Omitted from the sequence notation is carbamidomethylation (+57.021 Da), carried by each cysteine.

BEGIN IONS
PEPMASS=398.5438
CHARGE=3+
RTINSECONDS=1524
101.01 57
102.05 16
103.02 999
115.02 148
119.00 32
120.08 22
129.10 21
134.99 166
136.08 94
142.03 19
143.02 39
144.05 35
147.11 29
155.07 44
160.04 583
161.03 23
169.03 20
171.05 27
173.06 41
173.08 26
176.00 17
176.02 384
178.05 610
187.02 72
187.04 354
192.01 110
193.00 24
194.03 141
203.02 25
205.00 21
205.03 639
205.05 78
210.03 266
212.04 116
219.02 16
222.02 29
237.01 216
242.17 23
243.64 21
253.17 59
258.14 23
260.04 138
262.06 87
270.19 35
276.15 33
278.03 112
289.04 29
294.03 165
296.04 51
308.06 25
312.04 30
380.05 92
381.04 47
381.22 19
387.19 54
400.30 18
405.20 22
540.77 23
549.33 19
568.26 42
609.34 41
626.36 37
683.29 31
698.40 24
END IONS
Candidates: {"LRLQDYEEK": 0.90}
Mods: none; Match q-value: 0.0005; Protein match: Ezrin (EZR, P15311); Location: 349-357; Precursor neutral mass: 1192.610 Da; Specificity: one end was not made by the enzyme
Assignments:
| m/z | ion |
|---|---|
| 147.11 | y1+ |
| 276.15 | y2+ |
| 405.20 | y3+ |
| 568.26 | y4+ |
| 683.29 | y5+ |
| 540.77 | y8++ |
| 270.19 | b2+ |
| 626.36 | b5+ |
| 129.10 | y1-H2O+ |
| 258.14 | y2-H2O+ |
| 387.19 | y3-H2O+ |
| 253.17 | b2-NH3+ |
| 609.34 | b5-NH3+ |
| 102.05 | imm. E |
| 136.08 | imm. Y |

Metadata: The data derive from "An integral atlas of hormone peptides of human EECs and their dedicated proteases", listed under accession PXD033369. The sample was taken from Homo sapiens. Recorded for this sample: genotype: CPE knockout. Protease used: trypsin. Data acquired on Orbitrap Exploris 480.